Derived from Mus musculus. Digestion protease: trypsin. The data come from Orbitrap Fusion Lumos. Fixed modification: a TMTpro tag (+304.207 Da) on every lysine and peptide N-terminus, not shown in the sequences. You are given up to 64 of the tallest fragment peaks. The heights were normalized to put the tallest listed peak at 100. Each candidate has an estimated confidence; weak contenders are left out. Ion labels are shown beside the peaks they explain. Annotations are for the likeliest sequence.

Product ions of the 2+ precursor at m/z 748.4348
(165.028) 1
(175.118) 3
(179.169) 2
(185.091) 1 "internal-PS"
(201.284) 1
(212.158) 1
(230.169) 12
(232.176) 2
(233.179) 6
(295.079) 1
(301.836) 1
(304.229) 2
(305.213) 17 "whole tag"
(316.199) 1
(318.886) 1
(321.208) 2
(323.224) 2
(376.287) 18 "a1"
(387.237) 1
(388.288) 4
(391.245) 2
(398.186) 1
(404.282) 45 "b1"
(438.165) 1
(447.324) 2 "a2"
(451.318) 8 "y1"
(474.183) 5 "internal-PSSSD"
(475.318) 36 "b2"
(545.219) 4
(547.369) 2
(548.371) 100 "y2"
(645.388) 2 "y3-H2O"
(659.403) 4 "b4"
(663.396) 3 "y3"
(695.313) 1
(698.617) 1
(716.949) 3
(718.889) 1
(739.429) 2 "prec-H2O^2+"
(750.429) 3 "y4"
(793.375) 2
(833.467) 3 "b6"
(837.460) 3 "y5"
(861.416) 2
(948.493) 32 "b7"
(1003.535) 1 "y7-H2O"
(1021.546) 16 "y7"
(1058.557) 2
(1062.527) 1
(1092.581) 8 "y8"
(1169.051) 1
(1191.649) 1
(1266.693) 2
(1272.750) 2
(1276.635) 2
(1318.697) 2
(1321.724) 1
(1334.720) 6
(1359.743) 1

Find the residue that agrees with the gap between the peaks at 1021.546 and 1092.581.
They sit 71.035 apart, and that matches alanine (A) (residue mass 71.037).

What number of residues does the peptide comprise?
The peptide has 9 residues.

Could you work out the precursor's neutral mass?
1494.855 Da [(m/z − 1.00728) × 2].

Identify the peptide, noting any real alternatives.
1. VAPSSSDPK, probability 0.99

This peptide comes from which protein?
Cap-specific mRNA (nucleoside-2'-O-)-methyltransferase 1 (Cmtr1, Q9DBC3), residues 546 to 554.

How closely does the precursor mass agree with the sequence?
Theory gives m/z 748.4342; the error is then +0.8 ppm.

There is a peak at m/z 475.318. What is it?
The ion b2 accounts for m/z 475.318: the first 2 residues (VA), charge 1+.

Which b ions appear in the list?
b1, b2, b4, b6 and b7.